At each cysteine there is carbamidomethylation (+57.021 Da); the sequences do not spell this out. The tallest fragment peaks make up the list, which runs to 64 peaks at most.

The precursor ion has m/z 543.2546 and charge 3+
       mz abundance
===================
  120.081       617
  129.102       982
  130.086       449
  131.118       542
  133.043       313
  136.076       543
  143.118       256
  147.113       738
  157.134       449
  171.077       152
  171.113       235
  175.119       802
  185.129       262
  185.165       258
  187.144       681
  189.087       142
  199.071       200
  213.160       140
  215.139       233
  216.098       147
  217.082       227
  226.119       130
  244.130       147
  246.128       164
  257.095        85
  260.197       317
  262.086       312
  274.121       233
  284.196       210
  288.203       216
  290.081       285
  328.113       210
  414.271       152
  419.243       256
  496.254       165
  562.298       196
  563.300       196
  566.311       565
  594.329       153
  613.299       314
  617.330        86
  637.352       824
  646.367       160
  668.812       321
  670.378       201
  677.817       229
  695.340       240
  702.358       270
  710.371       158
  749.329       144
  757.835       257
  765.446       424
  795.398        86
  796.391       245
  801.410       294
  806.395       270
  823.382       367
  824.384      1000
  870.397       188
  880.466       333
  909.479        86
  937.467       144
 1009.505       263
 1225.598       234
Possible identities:
  LCESEEDKAFMLR [confident, 99%]
Elemental formula: C68H110N18O24S2
Precursor mass error: +2.3 ppm
Matched intensity: 34%
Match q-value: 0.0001
Peaks accounted for:
637.352  y5
175.119  y1
120.081  immonium F
566.311  y4
765.446  y6
880.466  y7
668.812  y11-H2O++
613.299  y10++
133.043  immonium C(cam)
1009.505  y8
757.835  y12++
419.243  y3
1225.598  y10
274.121  b2
677.817  y11++
288.203  y2
496.254  y8-H2O++
246.128  a2
749.329  y12-NH3++

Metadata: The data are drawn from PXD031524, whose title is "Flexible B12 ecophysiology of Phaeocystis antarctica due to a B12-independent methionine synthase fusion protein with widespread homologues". The sample was sourced from Phaeocystis antarctica. The peptides result from digestion with trypsin. Recorded on Q Exactive.